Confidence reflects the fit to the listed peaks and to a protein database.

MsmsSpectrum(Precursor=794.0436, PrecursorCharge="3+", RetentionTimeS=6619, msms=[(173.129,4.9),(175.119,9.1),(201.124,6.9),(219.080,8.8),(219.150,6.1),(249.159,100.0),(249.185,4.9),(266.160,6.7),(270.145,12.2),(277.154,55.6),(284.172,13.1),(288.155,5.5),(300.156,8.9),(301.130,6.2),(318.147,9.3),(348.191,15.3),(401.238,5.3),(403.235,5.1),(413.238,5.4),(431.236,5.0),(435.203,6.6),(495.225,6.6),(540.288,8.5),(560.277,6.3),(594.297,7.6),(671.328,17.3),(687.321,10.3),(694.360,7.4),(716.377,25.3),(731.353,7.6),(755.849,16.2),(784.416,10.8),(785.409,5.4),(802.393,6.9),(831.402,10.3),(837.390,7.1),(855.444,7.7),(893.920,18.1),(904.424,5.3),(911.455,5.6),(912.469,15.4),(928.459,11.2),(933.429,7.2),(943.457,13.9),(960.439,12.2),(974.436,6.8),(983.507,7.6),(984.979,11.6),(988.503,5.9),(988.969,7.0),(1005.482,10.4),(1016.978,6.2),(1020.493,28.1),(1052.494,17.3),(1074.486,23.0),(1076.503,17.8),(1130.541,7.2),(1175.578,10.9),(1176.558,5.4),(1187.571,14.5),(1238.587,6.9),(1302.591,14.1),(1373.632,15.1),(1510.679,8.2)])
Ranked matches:
- YLAM[Oxidation]VLYHAGDM[Oxidation]AGAIMQQHK: very strong, 99%
Monoisotopic mass: 2379.1174 Da | Mass error: -3.5 ppm | Matched intensity: 62% | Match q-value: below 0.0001
Labelled peaks:
249.16 → a2
277.15 → b2
1020.49 → y19-CH4SO^2+
893.92 → y16^2+
671.33 → y5
1052.49 → y19^2+
755.85 → y14^2+
912.47 → y8
348.19 → b3
1373.63 → y13
1302.59 → y12
943.46 → y17^2+
284.17 → y2
984.98 → y18-CH4SO^2+
784.42 → y6
687.32 → y13^2+
318.15 → internal AM[Oxidation]V
219.08 → internal AM[Oxidation]
540.29 → y4
1510.68 → y14
855.44 → y7
594.30 → b5
983.51 → y9
1130.54 → y10
837.39 → y15^2+
1238.59 → y12-CH4SO
266.16 → y2-H2O
495.23 → b4
301.13 → internal YH
1016.98 → y18^2+
911.46 → y17-CH4SO^2+

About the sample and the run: organism=Arabidopsis thaliana. Sample details: material: seedlings; time: 8 days growth, 6 h biotin labelling; medium: liquid medium; extract: streptavidin-purified biotinylated proteins, on-bead trypsin digest. Protein cleavage by trypsin. Run on Q Exactive Plus.